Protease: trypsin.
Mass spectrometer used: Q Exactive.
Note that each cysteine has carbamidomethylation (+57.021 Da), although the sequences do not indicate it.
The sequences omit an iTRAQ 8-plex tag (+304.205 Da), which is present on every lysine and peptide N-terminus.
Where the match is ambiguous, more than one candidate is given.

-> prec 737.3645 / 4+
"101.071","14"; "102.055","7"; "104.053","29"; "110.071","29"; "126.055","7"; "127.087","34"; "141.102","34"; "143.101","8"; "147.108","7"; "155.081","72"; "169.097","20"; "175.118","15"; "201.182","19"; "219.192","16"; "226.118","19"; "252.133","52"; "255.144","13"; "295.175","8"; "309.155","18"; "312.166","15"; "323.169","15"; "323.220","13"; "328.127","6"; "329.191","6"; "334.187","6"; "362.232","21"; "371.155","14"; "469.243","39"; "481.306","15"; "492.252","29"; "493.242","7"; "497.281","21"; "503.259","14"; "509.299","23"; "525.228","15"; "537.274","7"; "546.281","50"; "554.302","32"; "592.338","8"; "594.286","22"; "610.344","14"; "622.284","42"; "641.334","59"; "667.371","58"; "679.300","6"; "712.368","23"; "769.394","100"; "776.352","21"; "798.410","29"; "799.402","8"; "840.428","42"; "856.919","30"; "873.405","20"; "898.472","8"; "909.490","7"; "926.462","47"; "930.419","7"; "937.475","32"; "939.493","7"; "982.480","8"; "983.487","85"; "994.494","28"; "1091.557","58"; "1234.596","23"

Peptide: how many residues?
30 residues long.

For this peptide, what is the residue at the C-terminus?
It is arginine (R).

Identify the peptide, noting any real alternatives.
GFTGMQGPPGPPGPSGEPGPAGASGPAGPR
Confidence in the match: 0.99

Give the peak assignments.
ion	m/z
y1	175.118
y3	329.191
y5	497.281
y6	554.302
y7	641.334
y8	712.368
y9	769.394
y10	840.428
y11	937.475
y11++	469.243
y12	994.494
y13	1091.557
y13++	546.281
y20++	856.919
y23++	982.480
b1	362.232
b2	509.299
b3	610.344
b4	667.371
b5	798.410
b6	926.462
b7	983.487
b10	1234.596
y2-NH3	255.144
y3-NH3	312.166
y6-NH3	537.274
b3-H2O	592.338
a2	481.306
a6	898.472
internal-GP-CO	127.087
internal-PA-CO	141.102
internal-GP	155.081
internal-PA	169.097
internal-GPA	226.118
internal-GPP	252.133
internal-GPPG	309.155
internal-PGPA	323.169
internal-PSGE	371.155
internal-PPGPPG	503.259
internal-PGPSGE	525.228
imm. Q	101.071
imm. E	102.055
imm. M	104.053

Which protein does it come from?
Collagen type I alpha 1 (COLlA1, E2GK07), residues 1097 to 1126.

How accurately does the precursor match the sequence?
The error is -3.7 ppm, given a calculated m/z of 737.3672.

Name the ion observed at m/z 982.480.
Peak at m/z 982.480, assigned y23++: the last 23 residues (PPGPPGPSGEPGPAGASGPAGPR), charge 2+.